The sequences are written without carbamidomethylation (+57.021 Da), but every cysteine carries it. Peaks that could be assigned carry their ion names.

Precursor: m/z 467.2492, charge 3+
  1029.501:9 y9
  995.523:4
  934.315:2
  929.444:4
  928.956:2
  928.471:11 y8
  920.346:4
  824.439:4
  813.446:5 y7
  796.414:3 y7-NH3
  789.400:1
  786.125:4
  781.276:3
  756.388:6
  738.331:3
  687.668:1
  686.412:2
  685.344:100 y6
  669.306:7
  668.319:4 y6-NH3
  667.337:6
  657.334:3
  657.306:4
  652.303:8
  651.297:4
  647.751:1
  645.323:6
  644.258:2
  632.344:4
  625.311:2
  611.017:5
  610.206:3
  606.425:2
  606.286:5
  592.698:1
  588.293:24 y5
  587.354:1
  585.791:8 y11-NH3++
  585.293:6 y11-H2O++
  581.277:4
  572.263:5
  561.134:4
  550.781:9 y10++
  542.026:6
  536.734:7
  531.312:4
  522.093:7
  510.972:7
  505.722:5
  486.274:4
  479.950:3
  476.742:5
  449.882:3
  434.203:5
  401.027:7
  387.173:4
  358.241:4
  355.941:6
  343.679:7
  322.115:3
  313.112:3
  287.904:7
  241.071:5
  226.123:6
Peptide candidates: {"IVSATDKPGVCPR": "99%"}
Mods: only the fixed ones; Elemental formula: C59H102N18O19S; Monoisotopic mass: 1398.7289 Da; Cleavages seen: 6 of 12; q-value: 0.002

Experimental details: The digesting enzyme was trypsin. Spectra were acquired on timsTOF Pro.